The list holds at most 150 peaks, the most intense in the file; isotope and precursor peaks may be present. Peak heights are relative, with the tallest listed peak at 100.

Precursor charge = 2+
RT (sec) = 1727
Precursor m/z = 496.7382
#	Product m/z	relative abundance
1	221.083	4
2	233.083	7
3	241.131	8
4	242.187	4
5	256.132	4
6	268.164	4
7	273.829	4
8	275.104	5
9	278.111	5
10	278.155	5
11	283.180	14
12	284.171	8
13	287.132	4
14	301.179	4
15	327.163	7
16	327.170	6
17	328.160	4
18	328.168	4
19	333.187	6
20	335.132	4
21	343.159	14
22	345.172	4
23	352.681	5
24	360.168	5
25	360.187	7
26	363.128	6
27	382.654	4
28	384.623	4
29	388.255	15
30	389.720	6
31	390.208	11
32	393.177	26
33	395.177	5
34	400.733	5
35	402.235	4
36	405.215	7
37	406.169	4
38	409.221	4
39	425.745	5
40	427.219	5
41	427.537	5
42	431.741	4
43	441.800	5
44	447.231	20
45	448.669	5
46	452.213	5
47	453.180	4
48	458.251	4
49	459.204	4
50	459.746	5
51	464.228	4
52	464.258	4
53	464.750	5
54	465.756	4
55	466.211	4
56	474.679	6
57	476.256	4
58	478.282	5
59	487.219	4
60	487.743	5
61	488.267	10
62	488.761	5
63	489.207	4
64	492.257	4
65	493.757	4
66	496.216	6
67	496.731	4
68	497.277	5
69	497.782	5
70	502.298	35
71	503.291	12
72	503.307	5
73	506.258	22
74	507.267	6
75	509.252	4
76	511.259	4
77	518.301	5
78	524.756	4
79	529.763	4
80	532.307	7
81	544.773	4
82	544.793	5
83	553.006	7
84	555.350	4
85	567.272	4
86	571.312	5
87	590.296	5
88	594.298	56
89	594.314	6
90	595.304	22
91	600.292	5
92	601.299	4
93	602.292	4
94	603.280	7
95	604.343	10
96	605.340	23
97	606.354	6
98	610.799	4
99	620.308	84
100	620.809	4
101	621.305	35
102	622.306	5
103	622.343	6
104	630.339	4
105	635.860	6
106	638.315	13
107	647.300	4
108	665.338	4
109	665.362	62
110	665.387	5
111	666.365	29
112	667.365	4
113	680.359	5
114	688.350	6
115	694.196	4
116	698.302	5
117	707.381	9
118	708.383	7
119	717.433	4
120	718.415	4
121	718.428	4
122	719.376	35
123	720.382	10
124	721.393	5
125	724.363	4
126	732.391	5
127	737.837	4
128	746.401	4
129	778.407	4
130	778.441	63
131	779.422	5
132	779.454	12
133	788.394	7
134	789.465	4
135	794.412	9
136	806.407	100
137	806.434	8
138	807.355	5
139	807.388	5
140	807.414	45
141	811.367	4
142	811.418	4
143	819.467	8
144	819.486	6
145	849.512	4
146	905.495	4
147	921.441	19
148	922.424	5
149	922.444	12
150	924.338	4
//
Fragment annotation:
ion	m/z
y_2	278.155
int NLD	343.159
y_6++	360.187
y_3	393.177
y_8-H2O++	452.213
b_5	487.219
precursor-H2O++	487.743
y_4	506.258
b_6	600.292
y_5-H2O	602.292
y_5-NH3	603.280
y_5	620.308
b_7-NH3	698.302
y_6	719.376
y_6 13C	720.382
y_7-H2O	788.394
y_7	806.407
y_8	921.441
y_8 13C	922.444
Best hit: ADSVNLDMK (very strong)
Formula: C40H69N11O16S | Monoisotopic mass: 991.4644 Da | Precursor mass error: -2.6 ppm | Matched intensity: 27% | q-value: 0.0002 | Taxon: Candidatus Lokiarchaeum | Order taken from the database: M8-K9

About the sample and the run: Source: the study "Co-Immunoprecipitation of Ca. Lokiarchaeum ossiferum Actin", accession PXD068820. Sample: Candidatus Lokiarchaeum ossiferum. Sample details: material: formaldehyde-crosslinked cell lysate; treatment: IgG beads (control); extract: immunoprecipitation, on-bead digest. Enzyme used for proteolysis: trypsin. Acquired on timsTOF HT.